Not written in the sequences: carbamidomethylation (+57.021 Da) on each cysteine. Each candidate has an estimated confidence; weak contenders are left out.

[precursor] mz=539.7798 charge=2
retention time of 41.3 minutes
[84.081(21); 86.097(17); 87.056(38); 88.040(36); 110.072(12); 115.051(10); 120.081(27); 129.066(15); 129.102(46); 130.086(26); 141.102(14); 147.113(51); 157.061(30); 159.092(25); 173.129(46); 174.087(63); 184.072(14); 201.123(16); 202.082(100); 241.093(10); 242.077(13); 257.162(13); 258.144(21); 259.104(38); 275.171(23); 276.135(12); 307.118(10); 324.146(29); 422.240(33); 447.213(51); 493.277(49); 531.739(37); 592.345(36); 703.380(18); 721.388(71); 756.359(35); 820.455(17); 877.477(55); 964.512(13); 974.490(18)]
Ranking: {"NSGVEVAFQK": "99%"}
Modified residues: none
Calculated mass: 1077.5455 Da
Precursor error: -0.4 ppm
Share of listed intensity explained: 67%
From protein: TonB-dependent receptor (F7D13_11040, A0ABX6EM50)
Location: 678-687
Observed mass: 1077.545 Da
Order not fixed by the main ion series: none
Fragment matches:
* 147.11 = y1
* 275.17 = y2
* 422.24 = y3
* 493.28 = y4
* 592.35 = y5
* 721.39 = y6
* 820.46 = y7
* 877.48 = y8
* 964.51 = y9
* 202.08 = b2
* 259.10 = b3
* 129.10 = y1-H2O
* 130.09 = y1-NH3
* 257.16 = y2-H2O
* 258.14 = y2-NH3
* 703.38 = y6-H2O
* 184.07 = b2-H2O
* 241.09 = b3-H2O
* 242.08 = b3-NH3
* 87.06 = a1
* 174.09 = a2
* 276.14 = FQ internal
* 84.08 = imm. K-NH3
* 120.08 = imm. F

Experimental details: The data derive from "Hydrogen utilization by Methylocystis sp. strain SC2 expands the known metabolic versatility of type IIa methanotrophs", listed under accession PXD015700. The biological source of the sample is Methylocystis hydrogenophila. The digest was prepared with trypsin. Mass spectrometer used: Q Exactive.